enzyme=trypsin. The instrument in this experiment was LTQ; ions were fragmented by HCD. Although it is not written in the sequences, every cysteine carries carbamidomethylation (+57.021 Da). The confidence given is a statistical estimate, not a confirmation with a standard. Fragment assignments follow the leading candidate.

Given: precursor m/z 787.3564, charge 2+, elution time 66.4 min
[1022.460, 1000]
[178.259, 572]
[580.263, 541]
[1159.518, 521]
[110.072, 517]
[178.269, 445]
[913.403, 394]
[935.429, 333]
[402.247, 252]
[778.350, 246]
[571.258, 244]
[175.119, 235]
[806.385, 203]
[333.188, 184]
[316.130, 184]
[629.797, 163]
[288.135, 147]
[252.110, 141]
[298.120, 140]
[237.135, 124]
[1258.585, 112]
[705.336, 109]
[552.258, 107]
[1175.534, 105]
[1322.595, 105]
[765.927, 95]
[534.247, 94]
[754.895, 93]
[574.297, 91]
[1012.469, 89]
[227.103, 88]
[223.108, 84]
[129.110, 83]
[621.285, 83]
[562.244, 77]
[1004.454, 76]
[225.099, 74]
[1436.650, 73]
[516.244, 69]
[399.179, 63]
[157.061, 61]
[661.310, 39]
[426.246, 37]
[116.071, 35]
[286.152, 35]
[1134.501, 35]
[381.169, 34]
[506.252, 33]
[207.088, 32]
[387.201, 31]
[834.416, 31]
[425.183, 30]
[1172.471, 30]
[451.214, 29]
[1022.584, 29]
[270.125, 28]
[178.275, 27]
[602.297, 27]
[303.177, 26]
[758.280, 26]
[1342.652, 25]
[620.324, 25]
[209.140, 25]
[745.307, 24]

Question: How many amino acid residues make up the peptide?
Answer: The peptide has 13 residues.

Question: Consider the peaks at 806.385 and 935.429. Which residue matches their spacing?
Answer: The step is 129.044; glutamate (E) has residue mass 129.043 and matches it.

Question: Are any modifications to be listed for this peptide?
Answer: None to report.

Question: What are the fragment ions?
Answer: imm. H (110.072), y1 (175.119), internal HS-H2O (207.088), internal VH-CO (209.140), internal HS (225.099), internal VH (237.135), y2-NH3 (286.152), a2 (288.135), b2-H2O (298.120), y2 (303.177), b2 (316.130), a3 (387.201), y3 (402.247), b4-H2O (534.247), b4 (552.258), y10-H2O^2+ (571.258), y5 (574.297), y10^2+ (580.263), b5-H2O (621.285), y11^2+ (629.797), y6 (705.336), p-H2O^2+ (778.350), y7 (806.385), y8 (935.429), y9-H2O (1004.454), y9 (1022.460), y10 (1159.518), b10 (1172.471), y11 (1258.585)

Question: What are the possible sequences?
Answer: EWVHSETMGDVQR - almost certain, 99%

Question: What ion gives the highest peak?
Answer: The peak at m/z 1022.460 belongs to y9, i.e. the last 9 residues (SETMGDVQR), charge 1+.